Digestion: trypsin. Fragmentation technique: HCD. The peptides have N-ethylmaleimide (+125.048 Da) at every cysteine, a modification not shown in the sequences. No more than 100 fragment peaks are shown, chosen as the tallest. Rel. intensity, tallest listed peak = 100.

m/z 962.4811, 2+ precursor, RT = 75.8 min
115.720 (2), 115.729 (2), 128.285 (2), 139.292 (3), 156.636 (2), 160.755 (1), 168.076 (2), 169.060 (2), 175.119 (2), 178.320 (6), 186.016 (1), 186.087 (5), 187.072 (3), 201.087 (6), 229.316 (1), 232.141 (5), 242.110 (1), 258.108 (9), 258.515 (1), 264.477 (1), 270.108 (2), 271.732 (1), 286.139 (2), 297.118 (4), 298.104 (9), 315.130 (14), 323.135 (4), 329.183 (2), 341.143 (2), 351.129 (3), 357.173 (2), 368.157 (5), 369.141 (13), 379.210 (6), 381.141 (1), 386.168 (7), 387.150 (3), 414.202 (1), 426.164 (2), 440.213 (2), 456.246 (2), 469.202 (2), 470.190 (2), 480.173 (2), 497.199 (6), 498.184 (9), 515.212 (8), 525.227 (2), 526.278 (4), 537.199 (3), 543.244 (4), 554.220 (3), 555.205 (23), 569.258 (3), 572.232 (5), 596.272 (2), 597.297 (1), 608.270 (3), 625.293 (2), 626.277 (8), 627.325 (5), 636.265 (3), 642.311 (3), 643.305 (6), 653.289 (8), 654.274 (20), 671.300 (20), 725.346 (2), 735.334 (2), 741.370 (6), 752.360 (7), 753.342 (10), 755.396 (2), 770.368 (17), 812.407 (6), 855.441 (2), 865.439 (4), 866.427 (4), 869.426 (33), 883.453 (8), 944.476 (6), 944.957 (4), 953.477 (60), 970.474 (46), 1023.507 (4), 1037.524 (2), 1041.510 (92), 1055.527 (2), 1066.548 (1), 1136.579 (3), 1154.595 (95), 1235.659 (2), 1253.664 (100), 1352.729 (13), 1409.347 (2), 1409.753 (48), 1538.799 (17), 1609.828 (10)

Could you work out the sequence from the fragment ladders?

Neutral precursor mass: 1922.948 Da, from m/z 962.4811 at charge 2+.

Start at 19.018 (water plus a proton) and follow the y series from the C-terminus:
y1 175.119: +156.101 = R
y2 232.141: +57.022 = G
y3 379.210: +147.069 = F
y4 526.278: +147.068 = F
y5 627.325: +101.047 = T
y6 741.370: +114.045 = N
y7 812.407: +71.037 = A
y8 869.426: +57.019 = G
y9 970.474: +101.048 = T
y10 1041.510: +71.036 = A
y11 1154.595: +113.085 = L/I
y12 1253.664: +99.069 = V
y13 1352.729: +99.065 = V
y14 1409.753: +57.024 = G
y15 1538.799: +129.046 = E
y16 1609.828: +71.029 = A
Delta mass, final y ion to intact peptide (MH+): 314.13 = a gap that may be Q + W (this step gives no order)

From the N-terminus, the b series, with one proton (1.007) as its origin:
b2 186.087: +185.080 = a gap that may be A + N, or G + Q (this step gives no order)
b3 315.130: +129.043 = E
b4 386.168: +71.038 = A
b5 515.212: +129.044 = E
b6 572.232: +57.020 = G
b7 671.300: +99.068 = V
b8 770.368: +99.068 = V
b9 883.453: +113.085 = L/I
b11 1055.527: +172.074 = a gap that may be A + T (this step gives no order)

So far the sequence reads [185.080 Da]EAEGVVLATGANTFFGR, with masses in place of the unread parts. Read L as L or I.

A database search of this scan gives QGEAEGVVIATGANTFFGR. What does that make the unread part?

QG accounts for the 185.080 gap (calc. 185.080).
Whole peptide: calculated 1922.949 Da, measured 1922.948.

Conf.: 0.99
Peak assignments:
* 168.076 = b2-H2O
* 169.060 = b2-NH3
* 175.119 = y1
* 186.087 = b2
* 187.072 = int(GE)
* 201.087 = int(EA)
* 232.141 = y2
* 258.108 = int(GEA)
* 286.139 = int(EGV)
* 297.118 = b3-H2O
* 298.104 = b3-NH3
* 315.130 = b3
* 368.157 = b4-H2O
* 369.141 = b4-NH3
* 379.210 = y3
* 386.168 = b4
* 387.150 = int(GEAE)
* 497.199 = b5-H2O
* 498.184 = b5-NH3
* 515.212 = b5
* 526.278 = y4
* 554.220 = b6-H2O
* 555.205 = b6-NH3
* 572.232 = b6
* 627.325 = y5
* 643.305 = a7
* 653.289 = b7-H2O
* 654.274 = b7-NH3
* 671.300 = b7
* 741.370 = y6
* 752.360 = b8-H2O
* 753.342 = b8-NH3
* 770.368 = b8
* 812.407 = y7
* 865.439 = b9-H2O
* 866.427 = b9-NH3
* 869.426 = y8
* 883.453 = b9
* 953.477 = parent-H2O(2+)
* 970.474 = y9
* 1023.507 = y10-H2O
* 1037.524 = b11-H2O
* 1041.510 = y10
* 1055.527 = b11
* 1136.579 = y11-H2O
* 1154.595 = y11
* 1235.659 = y12-H2O
* 1253.664 = y12
* 1352.729 = y13
* 1409.753 = y14
* 1538.799 = y15
* 1609.828 = y16